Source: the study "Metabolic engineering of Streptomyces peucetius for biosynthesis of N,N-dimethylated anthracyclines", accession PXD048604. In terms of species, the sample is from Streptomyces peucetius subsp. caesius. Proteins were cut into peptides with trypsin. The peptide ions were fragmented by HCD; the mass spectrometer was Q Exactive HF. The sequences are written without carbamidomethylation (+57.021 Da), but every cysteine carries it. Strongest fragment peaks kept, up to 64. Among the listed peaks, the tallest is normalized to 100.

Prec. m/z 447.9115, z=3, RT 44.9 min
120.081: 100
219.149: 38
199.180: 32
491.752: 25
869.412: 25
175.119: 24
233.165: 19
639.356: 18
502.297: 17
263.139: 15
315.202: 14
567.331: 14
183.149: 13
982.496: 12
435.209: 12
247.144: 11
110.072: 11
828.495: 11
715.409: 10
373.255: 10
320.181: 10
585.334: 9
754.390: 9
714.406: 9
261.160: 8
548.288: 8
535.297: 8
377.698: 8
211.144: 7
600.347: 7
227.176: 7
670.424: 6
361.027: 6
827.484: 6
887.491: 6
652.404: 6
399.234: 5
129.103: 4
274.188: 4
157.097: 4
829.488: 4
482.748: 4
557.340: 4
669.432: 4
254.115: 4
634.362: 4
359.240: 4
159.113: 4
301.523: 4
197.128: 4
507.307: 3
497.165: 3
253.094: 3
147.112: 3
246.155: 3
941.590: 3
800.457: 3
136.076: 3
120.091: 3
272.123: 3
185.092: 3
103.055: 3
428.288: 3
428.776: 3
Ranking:
- VFLLDDHEVVR	firm
Modifications: none
Cleavages seen: 9 of 10
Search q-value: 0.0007
Precursor neutral mass: 1340.713 Da
Residues whose order the peaks leave open: V1-F2
Ion assignments: y1 = 175.119; y2 = 274.188; y3 = 373.255; y4 = 502.297; y5 = 639.356; y5(2+) = 320.181; y6 = 754.390; y6(2+) = 377.698; y7 = 869.412; y7(2+) = 435.209; y8 = 982.496; y8(2+) = 491.752; y9(2+) = 548.288; b2 = 247.144; y8-H2O(2+) = 482.748; a2 = 219.149; int LL-CO = 199.180; int LL = 227.176; int FL-CO = 233.165; int DH = 253.094; int FL = 261.160; int DDHE = 497.165; H immonium = 110.072; F immonium = 120.081